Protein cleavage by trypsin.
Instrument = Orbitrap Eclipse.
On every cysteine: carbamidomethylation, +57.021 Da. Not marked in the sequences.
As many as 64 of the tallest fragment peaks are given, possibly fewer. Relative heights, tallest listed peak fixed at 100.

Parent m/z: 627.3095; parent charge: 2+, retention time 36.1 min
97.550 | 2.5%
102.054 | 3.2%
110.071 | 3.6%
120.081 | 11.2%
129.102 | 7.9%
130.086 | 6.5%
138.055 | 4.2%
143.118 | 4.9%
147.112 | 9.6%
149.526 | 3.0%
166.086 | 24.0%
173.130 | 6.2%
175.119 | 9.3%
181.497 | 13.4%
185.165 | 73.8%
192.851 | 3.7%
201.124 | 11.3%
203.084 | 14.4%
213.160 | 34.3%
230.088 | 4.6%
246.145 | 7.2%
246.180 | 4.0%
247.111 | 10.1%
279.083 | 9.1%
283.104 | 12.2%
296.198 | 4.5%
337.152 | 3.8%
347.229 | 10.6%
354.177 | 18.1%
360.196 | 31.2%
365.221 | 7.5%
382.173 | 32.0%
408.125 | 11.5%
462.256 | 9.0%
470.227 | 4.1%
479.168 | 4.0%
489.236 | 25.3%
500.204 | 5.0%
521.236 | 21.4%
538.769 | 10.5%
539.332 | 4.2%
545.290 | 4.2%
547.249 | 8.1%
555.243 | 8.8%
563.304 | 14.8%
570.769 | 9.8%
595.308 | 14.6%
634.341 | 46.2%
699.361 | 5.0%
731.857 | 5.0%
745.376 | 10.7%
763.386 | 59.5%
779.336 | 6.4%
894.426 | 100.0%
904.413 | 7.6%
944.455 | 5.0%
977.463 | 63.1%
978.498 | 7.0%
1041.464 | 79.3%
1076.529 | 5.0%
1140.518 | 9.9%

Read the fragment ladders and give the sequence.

Precursor m/z 627.3095, charge 2+, neutral mass 1252.604 Da.

With water plus a proton (19.018) as the starting point, the y ladder from the C-terminus reads:
y1 147.112: +128.094 = K
y2 246.180: +99.068 = V
y3 347.229: +101.049 = T
y4 462.256: +115.027 = D
y5 563.304: +101.048 = T
y6 634.341: +71.037 = A
y7 763.386: +129.045 = E
y8 894.426: +131.040 = M
y9 1041.464: +147.038 = M(+15.99)
y10 1140.518: +99.054 = V
From the end of the y ladder to the whole peptide (MH+): 113.09 = L/I

b series read N-terminus first; origin at a proton (1.007):
b2 213.160: +212.153 = perhaps L/I + V (order unknown)
b3 360.196: +147.036 = M(+15.99)

The assignment is IVM[+15.9949]MEATDTVK, and calculation gives its mass as 1252.604 Da. Caveat: nothing in these steps tells L from I.

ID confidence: 99%
Explained peaks: imm E 102.05, y1-18 129.10, y1-17 130.09, y1 147.11, int TV-28 173.13, a2 185.17, int TV 201.12, b2 213.16, y2 246.18, int VM[+15.9949] 247.11, int M[+15.9949]M 279.08, b3-64 296.20, y3 347.23, b3 360.20, int M[+15.9949]ME 408.13, y4 462.26, y9-64^2 489.24, y9^2 521.24, y10-64^2 538.77, y5-18 545.29, y5 563.30, y10^2 570.77, p-64^2 595.31, y6 634.34, y7-18 745.38, y7 763.39, y8 894.43, y9-64 977.46, y9 1041.46, y10-64 1076.53, y10 1140.52